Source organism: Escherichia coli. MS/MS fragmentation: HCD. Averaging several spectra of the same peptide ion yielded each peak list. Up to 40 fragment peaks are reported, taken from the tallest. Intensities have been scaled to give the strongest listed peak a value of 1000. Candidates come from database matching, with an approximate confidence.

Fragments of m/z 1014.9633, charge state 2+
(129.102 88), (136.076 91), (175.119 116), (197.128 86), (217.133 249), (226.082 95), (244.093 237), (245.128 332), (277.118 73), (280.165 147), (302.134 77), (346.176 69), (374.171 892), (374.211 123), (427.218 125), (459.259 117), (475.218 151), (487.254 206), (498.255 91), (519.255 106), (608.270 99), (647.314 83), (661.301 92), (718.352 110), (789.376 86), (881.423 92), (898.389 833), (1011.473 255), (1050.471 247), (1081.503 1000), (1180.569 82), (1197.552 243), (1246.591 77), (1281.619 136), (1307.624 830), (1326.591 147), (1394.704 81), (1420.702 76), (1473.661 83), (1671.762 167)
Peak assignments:
175.119 → y1+
898.389 → y7+
1011.473 → y8+
1197.552 → y9+
1326.591 → y10+
1473.661 → y11+
1671.762 → y13+
346.176 → int(PTF)
427.218 → int(N[+0.9840]LPT)
459.259 → int(LPTF)
475.218 → int(PTFE)
661.301 → int(PTFEW)
136.076 → Imm-Y
Peptide candidates:
1. EN[+0.9840]LPTFEWLPMTC[+57.0215]AYR (0.90)
Calculated mass: 2027.9121 Da
Source protein: UPF0260 protein YcgN (ycgN, P0A8L5)
Residues: 84-99
Taxon: Escherichia coli